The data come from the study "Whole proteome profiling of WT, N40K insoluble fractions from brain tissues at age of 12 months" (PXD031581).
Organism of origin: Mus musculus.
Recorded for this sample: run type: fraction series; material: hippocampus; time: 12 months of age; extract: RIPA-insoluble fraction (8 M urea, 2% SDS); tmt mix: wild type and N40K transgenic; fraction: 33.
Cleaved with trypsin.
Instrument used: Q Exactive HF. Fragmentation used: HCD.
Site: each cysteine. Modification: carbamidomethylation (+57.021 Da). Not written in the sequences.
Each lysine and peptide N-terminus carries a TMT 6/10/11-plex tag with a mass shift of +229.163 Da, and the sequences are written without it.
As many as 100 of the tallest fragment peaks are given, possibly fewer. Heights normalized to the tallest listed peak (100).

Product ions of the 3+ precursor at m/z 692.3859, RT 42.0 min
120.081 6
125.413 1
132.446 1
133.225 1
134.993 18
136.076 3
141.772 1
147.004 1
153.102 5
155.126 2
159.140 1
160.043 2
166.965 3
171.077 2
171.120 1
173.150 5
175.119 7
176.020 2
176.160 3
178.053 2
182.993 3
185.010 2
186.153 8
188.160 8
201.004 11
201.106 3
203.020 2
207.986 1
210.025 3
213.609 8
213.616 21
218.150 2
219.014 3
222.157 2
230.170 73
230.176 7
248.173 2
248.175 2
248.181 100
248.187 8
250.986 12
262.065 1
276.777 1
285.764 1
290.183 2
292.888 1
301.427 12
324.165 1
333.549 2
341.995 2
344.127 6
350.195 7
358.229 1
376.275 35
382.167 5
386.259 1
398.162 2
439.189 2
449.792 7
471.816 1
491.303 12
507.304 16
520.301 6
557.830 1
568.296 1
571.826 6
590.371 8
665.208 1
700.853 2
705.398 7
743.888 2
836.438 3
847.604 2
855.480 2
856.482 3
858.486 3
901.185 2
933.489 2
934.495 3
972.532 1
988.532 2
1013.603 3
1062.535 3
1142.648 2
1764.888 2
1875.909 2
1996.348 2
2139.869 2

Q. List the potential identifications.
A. PKVDDEPMDVDK (confident, 99%)

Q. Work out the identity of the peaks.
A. cleaved tag at 230.170, y1 at 376.275, b4++ at 449.792, y2 at 491.303, b5++ at 507.304, b6++ at 571.826, y3 at 590.371, y4 at 705.398, y5 at 836.438, y6 at 933.489, y6 M+1 at 934.495, b5 at 1013.603, y7 at 1062.535, b6 at 1142.648